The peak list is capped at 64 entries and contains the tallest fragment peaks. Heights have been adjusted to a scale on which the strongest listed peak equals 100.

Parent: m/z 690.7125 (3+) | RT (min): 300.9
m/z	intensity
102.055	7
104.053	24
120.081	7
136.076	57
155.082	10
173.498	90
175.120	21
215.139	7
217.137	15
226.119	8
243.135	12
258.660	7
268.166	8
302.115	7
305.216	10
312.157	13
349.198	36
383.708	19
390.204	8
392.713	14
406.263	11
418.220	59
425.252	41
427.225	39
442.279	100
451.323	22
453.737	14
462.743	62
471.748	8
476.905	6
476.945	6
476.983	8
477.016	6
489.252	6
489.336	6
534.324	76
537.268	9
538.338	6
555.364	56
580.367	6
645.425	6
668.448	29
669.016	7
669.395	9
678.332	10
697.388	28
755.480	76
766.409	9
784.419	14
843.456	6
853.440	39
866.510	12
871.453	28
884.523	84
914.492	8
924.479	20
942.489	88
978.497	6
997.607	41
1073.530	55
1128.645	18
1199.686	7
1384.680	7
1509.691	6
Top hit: [TMTpro]-TQYSSAMLESLLPGIR
How sure: 99%
Modifications: a TMTpro tag on the N-terminus; Calculated mass: 2069.1152 Da; Backbone bonds with an ion: 13 of 15; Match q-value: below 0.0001; Source protein: Puromycin-sensitive aminopeptidase (Npepps, Q11011); Position in protein: 592-607; Neutral mass: 2069.116 Da; Residues the ladder does not order: P13-I15
Identified fragments: immonium E at 102.055 | immonium M at 104.053 | immonium Y at 136.076 | internal PG at 155.082 | y1 at 175.120 | internal LE-CO at 215.139 | internal LE at 243.135 | internal LPG at 268.166 | intact tag at 305.216 | b1 at 406.263 | y4-NH3 at 425.252 | y4 at 442.279 | b2 at 534.324 | y5-NH3 at 538.338 | y5 at 555.364 | y6 at 668.448 | a3 at 669.395 | b3 at 697.388 | y7 at 755.480 | b4-H2O at 766.409 | b4 at 784.419 | a5 at 843.456 | b5-H2O at 853.440 | y8-H2O at 866.510 | b5 at 871.453 | y8 at 884.523 | a6 at 914.492 | b6-H2O at 924.479 | b6 at 942.489 | y9 at 997.607 | b7 at 1073.530 | y10 at 1128.645 | y11 at 1199.686 | b10-H2O at 1384.680

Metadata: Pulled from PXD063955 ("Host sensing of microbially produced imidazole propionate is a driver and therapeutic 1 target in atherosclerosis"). The sample was sourced from Mus musculus. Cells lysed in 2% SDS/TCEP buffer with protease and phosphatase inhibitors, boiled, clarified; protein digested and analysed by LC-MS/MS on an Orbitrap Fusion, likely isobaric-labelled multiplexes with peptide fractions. The protein sample was treated with trypsin for digestion. Fragmentation was carried out by HCD, with Orbitrap Fusion as the instrument.